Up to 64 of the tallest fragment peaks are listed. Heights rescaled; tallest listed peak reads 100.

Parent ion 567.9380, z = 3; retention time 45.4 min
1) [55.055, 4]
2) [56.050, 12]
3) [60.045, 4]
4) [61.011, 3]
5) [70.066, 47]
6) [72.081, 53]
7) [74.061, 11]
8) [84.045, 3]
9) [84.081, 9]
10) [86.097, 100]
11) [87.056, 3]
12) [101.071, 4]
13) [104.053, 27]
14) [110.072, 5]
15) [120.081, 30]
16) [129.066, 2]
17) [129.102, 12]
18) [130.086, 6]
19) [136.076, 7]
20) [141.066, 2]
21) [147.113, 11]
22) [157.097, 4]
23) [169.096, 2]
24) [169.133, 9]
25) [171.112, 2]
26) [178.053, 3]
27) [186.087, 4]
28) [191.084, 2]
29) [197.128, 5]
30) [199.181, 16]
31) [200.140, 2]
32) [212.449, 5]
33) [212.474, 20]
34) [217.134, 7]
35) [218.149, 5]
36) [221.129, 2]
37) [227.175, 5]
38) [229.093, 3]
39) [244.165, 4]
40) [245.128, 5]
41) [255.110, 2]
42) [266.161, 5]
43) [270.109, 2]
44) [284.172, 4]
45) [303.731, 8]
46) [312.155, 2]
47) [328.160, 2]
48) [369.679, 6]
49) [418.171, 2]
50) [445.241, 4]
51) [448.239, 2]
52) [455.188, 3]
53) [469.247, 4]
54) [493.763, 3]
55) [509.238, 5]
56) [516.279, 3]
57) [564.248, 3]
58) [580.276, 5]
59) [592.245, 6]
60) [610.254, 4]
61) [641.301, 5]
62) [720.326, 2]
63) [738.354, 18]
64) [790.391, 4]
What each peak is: [(60.045, "imm. S"), (70.066, "imm. P"), (72.081, "imm. V"), (74.061, "y1++"), (84.081, "imm. K-NH3"), (86.097, "imm. L/I"), (87.056, "imm. N"), (104.053, "imm. M"), (110.072, "imm. H"), (129.102, "a2+"), (130.086, "y1-NH3+"), (136.076, "imm. Y"), (147.113, "y1+"), (157.097, "b2+"), (186.087, "int NA"), (229.093, "int GGN"), (266.161, "y2-H2O+"), (270.109, "int PGD"), (284.172, "y2+"), (328.160, "b4+"), (369.679, "y7++"), (455.188, "int PGDNA"), (469.247, "y4+"), (592.245, "int PGDNAH"), (641.301, "y6+"), (720.326, "b8+"), (738.354, "y7+")]
ID: VGGNYAASMLPGDNAHK [very high]
Monoisotopic mass: 1700.7941 Da
Bonds covered: 8 of 16
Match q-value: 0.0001
Measured neutral mass: 1700.792 Da

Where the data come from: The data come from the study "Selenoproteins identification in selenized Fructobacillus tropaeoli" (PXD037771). Sample origin: Fructobacillus tropaeoli. The sample: strain: CRL 2034; material: cell-free extract; medium: MRSf; time: 24 h growth; extract: size-exclusion chromatography selenium peak fraction, trypsin digest. The peptides come from proteins digested with trypsin. MS2 spectra: HCD, acquired on Q Exactive HF.